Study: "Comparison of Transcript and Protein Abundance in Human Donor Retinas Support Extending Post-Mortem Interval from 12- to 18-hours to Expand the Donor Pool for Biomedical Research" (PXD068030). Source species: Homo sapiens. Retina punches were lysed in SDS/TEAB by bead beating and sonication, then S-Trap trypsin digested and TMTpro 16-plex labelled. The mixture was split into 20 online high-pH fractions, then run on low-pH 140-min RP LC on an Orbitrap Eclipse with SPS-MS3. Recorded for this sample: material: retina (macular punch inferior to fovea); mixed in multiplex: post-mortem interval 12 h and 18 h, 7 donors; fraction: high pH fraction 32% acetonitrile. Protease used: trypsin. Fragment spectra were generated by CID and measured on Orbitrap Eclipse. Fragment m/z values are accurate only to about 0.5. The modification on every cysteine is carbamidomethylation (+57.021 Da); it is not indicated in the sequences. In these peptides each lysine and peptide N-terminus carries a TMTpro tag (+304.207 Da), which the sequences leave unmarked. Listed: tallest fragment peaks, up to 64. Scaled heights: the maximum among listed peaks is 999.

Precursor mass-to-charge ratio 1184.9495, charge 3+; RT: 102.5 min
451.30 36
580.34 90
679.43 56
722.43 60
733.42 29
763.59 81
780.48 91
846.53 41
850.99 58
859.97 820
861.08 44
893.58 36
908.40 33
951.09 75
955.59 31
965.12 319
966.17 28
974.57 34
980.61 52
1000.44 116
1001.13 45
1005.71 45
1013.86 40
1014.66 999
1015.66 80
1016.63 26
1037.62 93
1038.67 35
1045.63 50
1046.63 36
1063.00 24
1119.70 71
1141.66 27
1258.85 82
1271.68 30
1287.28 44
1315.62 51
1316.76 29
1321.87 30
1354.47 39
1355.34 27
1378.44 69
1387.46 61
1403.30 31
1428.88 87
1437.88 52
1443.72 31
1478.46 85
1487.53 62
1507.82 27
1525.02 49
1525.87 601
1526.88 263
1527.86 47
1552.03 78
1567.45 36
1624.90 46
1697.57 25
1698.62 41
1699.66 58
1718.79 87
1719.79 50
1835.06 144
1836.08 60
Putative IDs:
1) DISILQCHGDCDPLVPLMFGSLTVEK, probability 99%
Calculated monoisotopic mass: 3551.8323 Da
Precursor mass error: -1.6 ppm
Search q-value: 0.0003
Taxon: Homo sapiens
Neutral mass: 3551.827 Da
Peak labels:
451.30	y1
580.34	y2
679.43	y3
722.43	b10^2+
733.42	b4
763.59	y11^2+
780.48	y4
846.53	b5
859.97	b12^2+
893.58	y5
908.40	b13^2+
965.12	b14^2+
974.57	b6
980.61	y6
1014.66	b15^2+
1037.62	y7
1038.67	y7 M+1
1063.00	b16^2+
1119.70	b17^2+
1141.66	y18^2+
1258.85	b19^2+
1271.68	b8
1287.28	b20^2+
1315.62	y9
1316.76	y9 M+1
1428.88	y10
1437.88	b23^2+
1443.72	b10
1478.46	b24-H2O^2+
1507.82	y11-H2O
1525.87	y11
1526.88	y11 M+1
1567.45	y25^2+
1624.90	y12
1718.79	b12
1719.79	b12 M+1
1835.06	y14
1836.08	y14 M+1